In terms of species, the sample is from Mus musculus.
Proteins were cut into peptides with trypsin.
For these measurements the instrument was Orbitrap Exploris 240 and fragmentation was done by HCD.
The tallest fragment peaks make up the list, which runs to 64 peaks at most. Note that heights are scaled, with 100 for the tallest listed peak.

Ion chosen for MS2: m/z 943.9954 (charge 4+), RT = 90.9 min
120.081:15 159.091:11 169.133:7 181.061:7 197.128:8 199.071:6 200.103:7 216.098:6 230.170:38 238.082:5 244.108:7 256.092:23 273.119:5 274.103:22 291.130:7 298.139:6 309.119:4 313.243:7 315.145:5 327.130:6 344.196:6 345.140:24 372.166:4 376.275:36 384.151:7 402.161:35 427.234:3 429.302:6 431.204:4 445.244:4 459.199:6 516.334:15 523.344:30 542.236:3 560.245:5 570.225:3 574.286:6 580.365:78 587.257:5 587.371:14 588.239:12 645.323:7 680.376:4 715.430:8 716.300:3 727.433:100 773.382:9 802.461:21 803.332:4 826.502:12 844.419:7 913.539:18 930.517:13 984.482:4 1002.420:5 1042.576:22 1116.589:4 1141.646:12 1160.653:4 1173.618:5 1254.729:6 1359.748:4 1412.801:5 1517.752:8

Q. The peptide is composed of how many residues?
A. 32 amino acid residues.

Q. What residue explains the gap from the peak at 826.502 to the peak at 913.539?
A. A gap of 87.037 fits serine (S), residue mass 87.032.

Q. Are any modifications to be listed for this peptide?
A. Yes. Present: acetylation on the N-terminus, a TMT 6/10/11-plex tag on K13 and a TMT 6/10/11-plex tag on K32.

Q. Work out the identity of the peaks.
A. 376.275 y1 +K[TMT6plex], 523.344 y2 +F, 580.365 y3 +G, 727.433 y4 +F, 826.502 y5 +V, 913.539 y6 +S, 1042.576 y7 +E, 1141.646 y8 +V, 1254.729 y9 +L, 1412.801 y11 +SA, 274.103 b3 +[Acetyl]-SSG, 345.140 b4 +A, 402.161 b5 +G, 588.239 b6 +W, 716.300 b7 +Q, 803.332 b8 +S, 1002.420 b10 +QA, 1517.752 b13 +SAK[TMT6plex], 199.071 b2-H2O, 256.092 b3-H2O, 327.130 b4-H2O, 384.151 b5-H2O, 570.225 b6-H2O, 560.245 a6, 169.133 internal-PV-CO, 197.128 internal-PV, 200.103 internal-QA, 216.098 internal-QS, 244.108 internal-GW, 273.119 internal-SGAG, 315.145 internal-WQ, 344.196 internal-PVF, 372.166 internal-GWQ, 429.302 internal-AK[TMT6plex], 445.244 internal-PVFT, 459.199 internal-GWQS, 516.334 internal-SAK[TMT6plex], 574.286 internal-PVFTE, 587.371 internal-ASAK[TMT6plex], 645.323 internal-PVFTEA, 120.081 imm. F, 159.091 imm. W, 230.170 cleaved tag

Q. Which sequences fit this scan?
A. [Acetyl]-SSGAGWQSQASAK[TMT6plex]PVFTEAQASALVESVFGFK[TMT6plex], probability 0.99

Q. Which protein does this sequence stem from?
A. Hydroxylysine kinase (Hykk, Q5U5V2), residues 2 to 33.

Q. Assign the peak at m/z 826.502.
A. The peak at m/z 826.502 comes from y5, that is, the last 5 residues (VFGFK), charge 1+.